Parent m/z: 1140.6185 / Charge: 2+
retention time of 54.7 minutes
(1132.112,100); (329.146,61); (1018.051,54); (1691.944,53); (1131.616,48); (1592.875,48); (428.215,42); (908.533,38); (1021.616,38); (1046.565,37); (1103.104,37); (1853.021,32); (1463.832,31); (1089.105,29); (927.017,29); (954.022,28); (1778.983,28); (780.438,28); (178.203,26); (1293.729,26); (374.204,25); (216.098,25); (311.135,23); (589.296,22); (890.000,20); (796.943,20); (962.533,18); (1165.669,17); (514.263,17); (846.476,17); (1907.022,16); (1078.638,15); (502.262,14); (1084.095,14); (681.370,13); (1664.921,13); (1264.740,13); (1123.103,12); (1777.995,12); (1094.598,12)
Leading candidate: [+42.0106]-ASQVPRVKLGSQGLEVSQQGLG
Est. probability: 99%
Precursor mass error: -0.4 ppm
Order not shown by the fragments: S2-Q3, P5-R6, G13-L14
Assignments: p-NH3++ (1132.112), b3 (329.146), b19++ (1018.051), b16 (1691.944), p-H2O++ (1131.616), b15 (1592.875), b4 (428.215), b8 (908.533), b9 (1021.616), b20++ (1046.565), b21++ (1103.104), y18 (1853.021), b14 (1463.832), y18++ (927.017), b18++ (954.022), b17 (1778.983), b7 (780.438), b12 (1293.729), y4 (374.204), internal SQ (216.098), b3-H2O (311.135), y6 (589.296), b17++ (890.000), b15++ (796.943), b11 (1165.669), b16++ (846.476), b18 (1907.022), b10 (1078.638), y5 (502.262), y21++ (1084.095), b6 (681.370), b21-NH3++ (1094.598)

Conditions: Sample from Physcomitrium patens. Sample details: material: gametophore; extract: endogenous peptides. The peptides were analyzed without enzymatic digestion. Acquisition details: instrument Q Exactive HF, fragmentation HCD.